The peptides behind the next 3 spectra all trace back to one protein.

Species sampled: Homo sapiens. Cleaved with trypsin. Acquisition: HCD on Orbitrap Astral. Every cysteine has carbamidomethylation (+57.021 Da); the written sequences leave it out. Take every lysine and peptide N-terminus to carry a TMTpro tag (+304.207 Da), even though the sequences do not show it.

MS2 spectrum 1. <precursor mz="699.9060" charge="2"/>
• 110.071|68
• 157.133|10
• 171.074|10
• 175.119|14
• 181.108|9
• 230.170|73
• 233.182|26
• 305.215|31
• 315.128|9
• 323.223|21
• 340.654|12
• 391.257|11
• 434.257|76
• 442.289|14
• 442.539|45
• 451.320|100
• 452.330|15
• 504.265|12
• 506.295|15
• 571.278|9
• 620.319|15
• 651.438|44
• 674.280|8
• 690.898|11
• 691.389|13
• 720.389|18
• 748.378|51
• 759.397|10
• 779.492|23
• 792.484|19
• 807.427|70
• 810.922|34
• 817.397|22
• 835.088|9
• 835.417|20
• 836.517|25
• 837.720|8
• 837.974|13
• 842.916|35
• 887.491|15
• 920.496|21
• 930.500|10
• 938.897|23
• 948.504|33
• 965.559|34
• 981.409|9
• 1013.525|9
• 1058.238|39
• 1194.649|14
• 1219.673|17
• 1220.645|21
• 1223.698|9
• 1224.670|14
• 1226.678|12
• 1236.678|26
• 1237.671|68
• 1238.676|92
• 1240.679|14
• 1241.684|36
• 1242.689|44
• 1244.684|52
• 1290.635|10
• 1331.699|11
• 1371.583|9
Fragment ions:
| m/z | ion |
|---|---|
| 451.32 | y1 |
| 651.44 | y3 |
| 779.49 | y4 |
| 836.52 | y5 |
| 965.56 | y6 |
| 434.26 | b1 |
| 620.32 | b3 |
| 748.38 | b4 |
| 835.42 | b5 |
| 948.50 | b6 |
| 817.40 | b5-H2O |
| 720.39 | a4 |
| 920.50 | a6 |
| 690.90 | precursor-H2O 2+ |
| 691.39 | precursor-NH3 2+ |
| 315.13 | EGQ internal |
| 305.22 | whole tag |
Peptide call: EEGQSLK
Conf.: confident, 99%

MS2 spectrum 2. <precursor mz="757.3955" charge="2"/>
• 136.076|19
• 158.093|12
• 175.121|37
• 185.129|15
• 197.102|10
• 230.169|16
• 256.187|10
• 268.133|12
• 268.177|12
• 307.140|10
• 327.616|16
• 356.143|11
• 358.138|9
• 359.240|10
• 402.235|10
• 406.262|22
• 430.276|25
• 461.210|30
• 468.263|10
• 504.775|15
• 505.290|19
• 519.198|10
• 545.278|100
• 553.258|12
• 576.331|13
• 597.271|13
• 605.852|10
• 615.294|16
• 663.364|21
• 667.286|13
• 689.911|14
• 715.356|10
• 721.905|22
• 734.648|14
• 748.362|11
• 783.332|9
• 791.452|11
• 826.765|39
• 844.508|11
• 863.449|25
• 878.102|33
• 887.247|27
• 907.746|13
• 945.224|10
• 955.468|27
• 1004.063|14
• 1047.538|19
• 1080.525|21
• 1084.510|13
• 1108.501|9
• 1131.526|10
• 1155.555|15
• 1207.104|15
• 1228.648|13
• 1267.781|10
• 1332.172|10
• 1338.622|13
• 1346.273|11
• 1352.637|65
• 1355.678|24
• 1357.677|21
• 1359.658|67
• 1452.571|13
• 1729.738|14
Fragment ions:
| m/z | ion |
|---|---|
| 175.12 | y1 |
| 359.24 | y3 |
| 430.28 | y4 |
| 1080.53 | y10 |
| 505.29 | b2 |
| 576.33 | b3 |
| 663.36 | b4 |
| 955.47 | b6 |
| 1084.51 | b7 |
| 1155.56 | b8 |
| 158.09 | y1-NH3 |
| 406.26 | a1 |
| 136.08 | imm(Y) |
Peptide call: EAASYQ(+0.98)EALAR
Conf.: confident, 98%

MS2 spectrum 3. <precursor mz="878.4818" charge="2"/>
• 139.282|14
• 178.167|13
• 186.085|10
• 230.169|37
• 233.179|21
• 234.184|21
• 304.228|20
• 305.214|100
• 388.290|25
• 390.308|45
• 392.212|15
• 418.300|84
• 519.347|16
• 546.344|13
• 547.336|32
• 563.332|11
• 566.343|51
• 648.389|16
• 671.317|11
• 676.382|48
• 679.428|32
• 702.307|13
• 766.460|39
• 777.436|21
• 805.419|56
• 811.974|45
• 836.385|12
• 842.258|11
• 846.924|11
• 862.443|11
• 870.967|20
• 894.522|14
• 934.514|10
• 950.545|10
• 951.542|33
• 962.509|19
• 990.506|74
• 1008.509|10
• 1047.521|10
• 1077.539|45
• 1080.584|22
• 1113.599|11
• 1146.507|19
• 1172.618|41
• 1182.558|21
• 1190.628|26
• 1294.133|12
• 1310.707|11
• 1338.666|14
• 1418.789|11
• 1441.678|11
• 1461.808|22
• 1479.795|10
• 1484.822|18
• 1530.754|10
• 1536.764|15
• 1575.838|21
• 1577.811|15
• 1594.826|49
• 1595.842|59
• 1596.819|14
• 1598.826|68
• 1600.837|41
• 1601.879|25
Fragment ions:
| m/z | ion |
|---|---|
| 566.34 | y2 |
| 679.43 | y3 |
| 766.46 | y4 |
| 894.52 | y5 |
| 951.54 | y6 |
| 1080.58 | y7 |
| 1338.67 | y9 |
| 418.30 | b1 |
| 547.34 | b2 |
| 676.38 | b3 |
| 805.42 | b4 |
| 862.44 | b5 |
| 990.51 | b6 |
| 1077.54 | b7 |
| 1190.63 | b8 |
| 811.97 | b9 2+ |
| 934.51 | y6-NH3 |
| 1172.62 | b8-H2O |
| 390.31 | a1 |
| 519.35 | a2 |
| 648.39 | a3 |
| 962.51 | a6 |
| 186.09 | GQ internal |
| 305.21 | whole tag |
Peptide call: LEEEGQSLKD
Conf.: confident, 99%

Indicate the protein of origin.
Glial fibrillary acidic protein (GFAP, P14136).

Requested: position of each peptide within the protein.
EAASYQEALAR (320-330), LEEEGQSLKD (331-340), EEGQSLK (333-339).

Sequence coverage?
The sequence coverage is 21 of 432 residues, equal to 5%.